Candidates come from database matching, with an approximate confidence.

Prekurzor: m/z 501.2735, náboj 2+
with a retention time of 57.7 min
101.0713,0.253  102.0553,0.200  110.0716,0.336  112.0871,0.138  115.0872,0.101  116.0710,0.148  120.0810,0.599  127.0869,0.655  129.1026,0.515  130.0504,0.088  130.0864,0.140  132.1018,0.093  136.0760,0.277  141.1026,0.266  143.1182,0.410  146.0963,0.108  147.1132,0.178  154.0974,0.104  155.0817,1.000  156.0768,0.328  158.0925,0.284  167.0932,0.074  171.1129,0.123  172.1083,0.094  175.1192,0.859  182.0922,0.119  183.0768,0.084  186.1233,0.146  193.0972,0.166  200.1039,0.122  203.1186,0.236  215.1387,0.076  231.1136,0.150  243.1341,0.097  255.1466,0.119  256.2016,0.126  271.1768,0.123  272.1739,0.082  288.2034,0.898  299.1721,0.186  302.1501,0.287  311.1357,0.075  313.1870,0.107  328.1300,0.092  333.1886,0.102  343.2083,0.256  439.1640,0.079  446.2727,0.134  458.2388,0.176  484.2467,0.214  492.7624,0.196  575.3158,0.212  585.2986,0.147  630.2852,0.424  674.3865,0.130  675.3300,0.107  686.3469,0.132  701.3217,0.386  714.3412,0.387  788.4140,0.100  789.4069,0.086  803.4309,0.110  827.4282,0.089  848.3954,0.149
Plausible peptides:
#1 (cam)-RIEEEIR [0.60]
#2 (cam)-RLEEELR [0.25]
Precursor neutral mass: 1000.532 Da
Interpreted peaks for the leading candidate: 175.1192 -> y1 | 288.2034 -> y2 | 675.3300 -> y5 | 788.4140 -> y6 | 585.2986 -> b4 | 714.3412 -> b5 | 827.4282 -> b6 | 158.0925 -> y1-NH3 | 271.1768 -> y2-NH3 | 686.3469 -> a5 | 492.7624 -> p-NH3++ | 102.0553 -> imm. E | 112.0871 -> imm. R-NH3

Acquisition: Organism: Homo sapiens. The sample: material: skin stratum corneum (tape strip); clinical group: actinic keratosis lesion. Cleavage enzyme: trypsin. Spectra were acquired by HCD fragmentation; the instrument was Q Exactive.